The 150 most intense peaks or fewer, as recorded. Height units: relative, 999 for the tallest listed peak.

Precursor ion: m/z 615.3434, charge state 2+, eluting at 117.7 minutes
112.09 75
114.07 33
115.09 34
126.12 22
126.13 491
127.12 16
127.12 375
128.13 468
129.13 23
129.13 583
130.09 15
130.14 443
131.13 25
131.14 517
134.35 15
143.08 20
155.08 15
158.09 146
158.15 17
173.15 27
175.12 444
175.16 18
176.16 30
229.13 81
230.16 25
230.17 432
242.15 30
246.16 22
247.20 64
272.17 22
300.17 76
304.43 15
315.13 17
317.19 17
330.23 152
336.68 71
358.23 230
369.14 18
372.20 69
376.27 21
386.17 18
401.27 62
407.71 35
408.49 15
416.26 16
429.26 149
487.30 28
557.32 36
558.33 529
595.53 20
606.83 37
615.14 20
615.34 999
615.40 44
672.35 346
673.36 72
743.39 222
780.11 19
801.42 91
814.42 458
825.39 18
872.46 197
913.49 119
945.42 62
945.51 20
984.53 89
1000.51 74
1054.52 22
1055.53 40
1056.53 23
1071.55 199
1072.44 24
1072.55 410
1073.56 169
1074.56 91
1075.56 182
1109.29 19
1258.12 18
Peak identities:
175.12  y1 +R
246.16  y2 +A
317.19  y3 +A
416.26  y4 +V
487.30  y5 +A
558.33  y6 +A
801.42  y8 +QD
872.46  y9 +A
358.23  b1 +[TMT6plex]-Q
429.26  b2 +A
557.32  b3 +Q
672.35  b4 +D
743.39  b5 +A
814.42  b6 +A
913.49  b7 +V
984.53  b8 +A
158.09  y1-NH3
229.13  y2-NH3
300.17  y3-NH3
330.23  a1
401.27  a2
606.83  p-NH3 2+
615.34  p 2+
115.09  int(AA-CO)
143.08  int(AA)
242.15  int(AAV)
315.13  int(AQD)
386.17  int(AQDA)
112.09  imm R-NH3
230.17  intact tag
126.12  reporter ion
126.13  reporter ion
127.12  reporter ion
127.12  reporter ion
128.13  reporter ion
129.13  reporter ion
129.13  reporter ion
130.14  reporter ion
131.13  reporter ion
131.14  reporter ion
Peptide matches: {"[TMT6plex]-QAQDAAVAAR": "99%"}
Mods: a TMT 6/10/11-plex tag on the N-terminus
Chemical formula: C48[13C]4H89N16[15N]O17
Theoretical neutral mass: 1228.6727 Da
Error: -0.4 ppm
Protein's organism: Chlamydomonas reinhardtii
Order not fixed by the main ion series: none

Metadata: Organism: Chlamydomonas reinhardtii. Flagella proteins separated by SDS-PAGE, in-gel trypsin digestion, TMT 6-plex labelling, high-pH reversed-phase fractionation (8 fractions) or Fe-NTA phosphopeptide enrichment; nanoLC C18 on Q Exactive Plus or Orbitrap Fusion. Recorded for this sample: method: TMT 6-plex, Q Exactive Plus. The protease here was trypsin. The fragmentation method was HCD.